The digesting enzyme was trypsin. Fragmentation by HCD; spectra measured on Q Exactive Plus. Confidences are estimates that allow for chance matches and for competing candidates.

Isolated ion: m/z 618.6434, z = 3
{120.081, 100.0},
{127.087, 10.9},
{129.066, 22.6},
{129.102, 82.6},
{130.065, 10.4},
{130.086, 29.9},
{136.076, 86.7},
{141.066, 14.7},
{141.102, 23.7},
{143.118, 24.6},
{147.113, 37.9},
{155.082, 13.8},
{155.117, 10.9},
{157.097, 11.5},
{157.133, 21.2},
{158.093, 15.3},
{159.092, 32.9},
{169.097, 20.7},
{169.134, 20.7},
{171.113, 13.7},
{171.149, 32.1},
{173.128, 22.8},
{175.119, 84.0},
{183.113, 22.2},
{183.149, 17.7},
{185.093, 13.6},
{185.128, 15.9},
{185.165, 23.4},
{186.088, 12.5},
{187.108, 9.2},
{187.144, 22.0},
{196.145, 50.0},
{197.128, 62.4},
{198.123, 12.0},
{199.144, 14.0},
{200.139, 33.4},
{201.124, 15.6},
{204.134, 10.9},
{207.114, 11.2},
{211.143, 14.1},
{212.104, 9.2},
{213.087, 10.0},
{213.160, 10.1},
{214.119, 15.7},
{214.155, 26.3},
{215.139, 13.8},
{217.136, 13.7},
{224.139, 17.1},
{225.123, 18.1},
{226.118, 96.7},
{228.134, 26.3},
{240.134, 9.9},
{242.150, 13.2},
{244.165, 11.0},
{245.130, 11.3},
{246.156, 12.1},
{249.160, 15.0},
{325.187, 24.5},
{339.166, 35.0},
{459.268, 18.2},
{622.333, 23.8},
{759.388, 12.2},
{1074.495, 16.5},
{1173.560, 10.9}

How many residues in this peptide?
Length: 16 residues.

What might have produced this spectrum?
1) QLDPQVVGEEHYNVAR: confident, 99%

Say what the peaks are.
136.076 = imm. Y; 175.119 = y(1); 339.166 = b(3)-H2O; 214.155 = a(2); 325.187 = PQV internal; 622.333 = y(5); 459.268 = y(4); 225.123 = b(2)-NH3; 224.139 = b(2)-H2O; 1074.495 = y(9); 158.093 = y(1)-NH3; 242.150 = b(2); 759.388 = y(6); 246.156 = y(2); 1173.560 = y(10)

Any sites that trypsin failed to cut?
No, none.

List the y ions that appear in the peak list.
y1, y2, y4, y5, y6, y9 and y10.

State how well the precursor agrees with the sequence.
Using the theoretical m/z of 618.6429, one obtains an error of +0.9 ppm.

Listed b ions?
b2.